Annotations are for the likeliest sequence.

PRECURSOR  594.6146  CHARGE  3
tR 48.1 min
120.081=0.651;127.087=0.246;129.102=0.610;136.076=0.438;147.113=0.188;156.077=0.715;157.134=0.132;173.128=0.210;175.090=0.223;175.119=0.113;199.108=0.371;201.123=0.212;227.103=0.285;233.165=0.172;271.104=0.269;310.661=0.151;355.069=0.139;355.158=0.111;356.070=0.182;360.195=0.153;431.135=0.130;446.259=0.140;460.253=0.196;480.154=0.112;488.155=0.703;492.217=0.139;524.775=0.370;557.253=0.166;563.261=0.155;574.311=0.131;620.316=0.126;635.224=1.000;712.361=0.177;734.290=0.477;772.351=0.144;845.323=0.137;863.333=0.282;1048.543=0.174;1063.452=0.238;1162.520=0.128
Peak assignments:
ion	m/z
immonium F	120.081
y1	156.077
int(SL-CO)	173.128
a2	199.108
int(SL)	201.123
b2	227.103
y2	271.104
b5²⁺	310.661
b3	355.158
b6²⁺	360.195
y3	431.135
b8²⁺	460.253
int(FGC[Carbamidomethyl]D)	480.154
y4	488.155
b4	492.217
b9²⁺	524.775
b10²⁺	574.311
b5	620.316
y5	635.224
y6	734.290
y7-H2O	845.323
y7	863.333
b9	1048.543
y9	1063.452
y10	1162.520
Proposed peptide: PEQHKVSLEVFGC[Carbamidomethyl]DH
Probability: 0.99
PTMs: carbamidomethylation on C13
Theoretical neutral mass: 1780.8203 Da
Backbone bonds with an ion: 12 of 14
Measured neutral mass: 1780.822 Da
Cleavage: one end was not made by the enzyme
Residues the ladder does not order: P1-E2, S7-L8

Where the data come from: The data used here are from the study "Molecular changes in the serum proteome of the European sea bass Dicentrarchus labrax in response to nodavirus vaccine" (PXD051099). The specimen is from Dicentrarchus labrax. Conditions of this sample: material: blood serum. Proteins were subjected to digestion with trypsin. Spectrometer: Orbitrap Exploris 480.